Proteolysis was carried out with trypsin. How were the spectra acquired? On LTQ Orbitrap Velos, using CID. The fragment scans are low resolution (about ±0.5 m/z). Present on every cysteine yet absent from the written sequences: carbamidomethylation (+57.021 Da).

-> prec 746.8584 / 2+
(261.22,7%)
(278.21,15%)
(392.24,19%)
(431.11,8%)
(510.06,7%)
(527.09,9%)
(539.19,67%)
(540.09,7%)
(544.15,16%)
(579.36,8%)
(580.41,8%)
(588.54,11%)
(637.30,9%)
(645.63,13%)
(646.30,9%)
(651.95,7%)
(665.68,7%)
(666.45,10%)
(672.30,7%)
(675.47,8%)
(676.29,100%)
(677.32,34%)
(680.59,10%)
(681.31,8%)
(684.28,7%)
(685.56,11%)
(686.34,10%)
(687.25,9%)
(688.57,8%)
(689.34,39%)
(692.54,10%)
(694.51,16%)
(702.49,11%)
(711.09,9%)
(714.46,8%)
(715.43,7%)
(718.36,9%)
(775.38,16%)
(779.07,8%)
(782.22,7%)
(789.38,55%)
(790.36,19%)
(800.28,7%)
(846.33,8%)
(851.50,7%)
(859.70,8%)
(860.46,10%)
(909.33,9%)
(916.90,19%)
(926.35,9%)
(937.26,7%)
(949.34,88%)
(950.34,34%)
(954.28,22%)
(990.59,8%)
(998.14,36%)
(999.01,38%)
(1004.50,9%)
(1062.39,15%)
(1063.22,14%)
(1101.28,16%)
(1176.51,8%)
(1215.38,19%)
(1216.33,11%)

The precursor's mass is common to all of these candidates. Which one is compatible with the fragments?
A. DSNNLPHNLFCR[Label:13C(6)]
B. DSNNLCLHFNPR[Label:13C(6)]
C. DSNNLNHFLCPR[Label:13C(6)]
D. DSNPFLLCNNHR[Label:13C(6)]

DSNNLCLHFNPR[Label:13C(6)], choice B. How many b and y ions match? 9 for A, 16 for B, 10 for C and 5 for D.

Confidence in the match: 99%
Annotated peaks: y2 +PR[Label:13C(6)] at 278.21; y3 +N at 392.24; y4 +F at 539.19; y5 +H at 676.29; y6 +L at 789.38; y7 +C at 949.34; y8 +L at 1062.39; y9 +N at 1176.51; y10++ +N at 645.63; y11++ +S at 689.34; b4 at 431.11; b5 +L at 544.15; b8 +CLH at 954.28; b9 +F at 1101.28; b10 +N at 1215.38; b5-NH3 at 527.09; b7-NH3 at 800.28; b8-NH3 at 937.26; a8 at 926.35; y4 iso1 at 540.09; y5 iso1 at 677.32; y6 iso1 at 790.36; y7 iso1 at 950.34; b10 iso1 at 1216.33